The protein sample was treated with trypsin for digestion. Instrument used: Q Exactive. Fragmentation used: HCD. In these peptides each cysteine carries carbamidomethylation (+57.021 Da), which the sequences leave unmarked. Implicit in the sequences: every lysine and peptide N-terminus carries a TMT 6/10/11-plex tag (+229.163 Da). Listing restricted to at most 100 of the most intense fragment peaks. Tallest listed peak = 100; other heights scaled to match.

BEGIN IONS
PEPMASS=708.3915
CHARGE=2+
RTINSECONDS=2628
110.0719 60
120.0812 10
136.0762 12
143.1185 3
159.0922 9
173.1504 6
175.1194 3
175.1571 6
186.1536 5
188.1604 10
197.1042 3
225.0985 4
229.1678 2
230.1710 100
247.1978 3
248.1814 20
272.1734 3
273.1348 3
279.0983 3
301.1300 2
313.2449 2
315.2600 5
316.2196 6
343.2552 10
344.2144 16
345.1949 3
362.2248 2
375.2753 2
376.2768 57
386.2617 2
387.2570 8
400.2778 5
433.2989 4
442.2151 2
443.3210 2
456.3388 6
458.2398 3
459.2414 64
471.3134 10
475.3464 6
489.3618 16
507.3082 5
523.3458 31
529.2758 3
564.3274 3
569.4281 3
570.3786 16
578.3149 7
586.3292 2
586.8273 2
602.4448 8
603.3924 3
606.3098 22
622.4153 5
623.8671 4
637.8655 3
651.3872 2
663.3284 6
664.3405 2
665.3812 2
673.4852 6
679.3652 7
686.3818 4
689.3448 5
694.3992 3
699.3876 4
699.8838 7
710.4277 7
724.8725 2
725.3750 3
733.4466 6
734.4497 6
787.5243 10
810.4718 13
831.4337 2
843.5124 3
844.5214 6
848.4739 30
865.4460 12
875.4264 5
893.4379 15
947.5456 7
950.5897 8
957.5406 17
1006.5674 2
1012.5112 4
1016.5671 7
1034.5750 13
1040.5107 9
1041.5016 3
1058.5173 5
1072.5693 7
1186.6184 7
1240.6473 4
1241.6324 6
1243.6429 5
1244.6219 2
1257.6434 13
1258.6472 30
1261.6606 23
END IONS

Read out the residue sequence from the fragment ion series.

Precursor m/z 708.3915 at 2+ works out to 1414.768 Da neutral mass.

y-ion series, C-terminus onward, starting at 19.018 (water plus a proton):
y1 376.2768: +357.2590 = K(+229.16)
y2 523.3458: +147.0690 = F
y4 810.4718: +287.1260 = a gap consistent with M + R, or T + W
y5 957.5406: +147.0688 = F
y6 1072.5693: +115.0287 = D
Delta (MH+ - last y): 343.21 = N with the terminal +229.16

b ladder as read from the N-terminus, with a proton (1.007) as the base:
b1 344.2144: +343.2071 = N with the terminal +229.16
b2 459.2414: +115.0270 = D
b3 606.3098: +147.0684 = F
b5 893.4379: +287.1281 = a gap consistent with M + R, or T + W
b6 1040.5107: +147.0728 = F
What remains between the final b ion and the whole peptide (MH+, less water)? 357.25 = K(+229.16)

From these steps alone: NDF<287.1281>FK.

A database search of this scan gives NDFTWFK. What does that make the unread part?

- TW: calculated 287.127, observed 287.1281
Its calculated mass is 1414.765 Da, and the precursor gives 1414.768.

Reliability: high, 95%
Interpreted peaks: 230.17: tag ion, 459.24: b_2+, 376.28: y_1+, 523.35: y_2+, 606.31: b_3+, 957.54: y_5+, 344.21: b_1+, 893.44: b_5+, 810.47: y_4+, 865.45: a_5+, 120.08: immonium F, 159.09: immonium W, 1040.51: b_6+, 699.88: precursor-NH3++, 1072.57: y_6+, 578.31: a_3+, 316.22: a_1+, 689.34: b_4-H2O+, 875.43: b_5-H2O+, 1012.51: a_6+, 699.39: precursor-H2O++, 442.22: b_2-NH3+